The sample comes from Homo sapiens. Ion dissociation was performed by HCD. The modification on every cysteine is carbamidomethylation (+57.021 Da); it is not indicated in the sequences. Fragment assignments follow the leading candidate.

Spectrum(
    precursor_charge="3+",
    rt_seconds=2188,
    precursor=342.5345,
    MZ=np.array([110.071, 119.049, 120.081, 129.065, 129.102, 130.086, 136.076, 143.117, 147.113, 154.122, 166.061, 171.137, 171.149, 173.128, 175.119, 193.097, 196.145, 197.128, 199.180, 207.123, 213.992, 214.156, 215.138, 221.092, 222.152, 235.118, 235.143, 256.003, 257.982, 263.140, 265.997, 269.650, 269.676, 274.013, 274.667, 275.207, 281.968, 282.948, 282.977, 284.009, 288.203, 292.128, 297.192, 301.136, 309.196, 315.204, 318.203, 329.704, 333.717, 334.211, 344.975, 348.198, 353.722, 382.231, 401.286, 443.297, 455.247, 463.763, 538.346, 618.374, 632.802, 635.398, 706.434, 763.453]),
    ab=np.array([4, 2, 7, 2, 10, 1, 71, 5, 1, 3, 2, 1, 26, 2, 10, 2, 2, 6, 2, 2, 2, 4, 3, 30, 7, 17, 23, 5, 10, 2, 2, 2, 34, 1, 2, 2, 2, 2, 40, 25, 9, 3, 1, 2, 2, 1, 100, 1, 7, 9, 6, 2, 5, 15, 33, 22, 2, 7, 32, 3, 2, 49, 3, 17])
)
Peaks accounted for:
- y_1+, 175.119
- y_2+, 288.203
- y_3+, 401.286
- y_4+, 538.346
- y_4++, 269.676
- y_5+, 635.398
- y_5++, 318.203
- y_6+, 706.434
- y_6++, 353.722
- y_7+, 763.453
- y_7++, 382.231
- y_8++, 463.763
- b_2+, 263.140
- y_5-NH3+, 618.374
- y_8-NH3++, 455.247
- a_2+, 235.143
- internal GA, 129.065
- internal YG-CO, 193.097
- internal PH-CO, 207.123
- internal YG, 221.092
- internal PH, 235.118
- internal YGA, 292.128
- H immonium, 110.071
- Y immonium, 136.076
Match: VYGAPHLLR, probability 99%
PTMs: none | Calculated monoisotopic mass: 1024.5818 Da | Mass error: -0.1 ppm | Explained intensity: 67% | Cleavages seen: 8 of 8 | Neutral mass: 1024.582 Da | Residues the ladder does not order: none